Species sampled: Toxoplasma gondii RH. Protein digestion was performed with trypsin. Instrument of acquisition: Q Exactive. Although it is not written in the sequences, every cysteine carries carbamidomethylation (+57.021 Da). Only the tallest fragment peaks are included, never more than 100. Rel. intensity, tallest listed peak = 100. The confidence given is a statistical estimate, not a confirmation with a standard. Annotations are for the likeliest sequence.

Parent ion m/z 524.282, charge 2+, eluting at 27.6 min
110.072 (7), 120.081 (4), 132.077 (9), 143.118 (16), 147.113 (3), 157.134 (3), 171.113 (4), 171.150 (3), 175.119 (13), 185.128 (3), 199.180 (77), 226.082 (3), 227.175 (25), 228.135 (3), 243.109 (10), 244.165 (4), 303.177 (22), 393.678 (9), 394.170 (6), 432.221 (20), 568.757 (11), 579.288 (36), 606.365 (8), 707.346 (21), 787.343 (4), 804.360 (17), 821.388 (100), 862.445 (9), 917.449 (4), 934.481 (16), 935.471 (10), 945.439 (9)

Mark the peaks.
175.12 y1 +R | 303.18 y2 +Q | 432.22 y3 +E | 579.29 y4 +F | 707.35 y5 +Q | 821.39 y6 +N | 934.48 y7 +L | 227.18 b2 +LL | 804.36 y6-NH3 | 917.45 y7-NH3 | 199.18 a2 | 228.14 internal LN | 243.11 internal NQ | 120.08 immonium F

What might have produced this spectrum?
LLNQFEQR
Est. probability: 0.99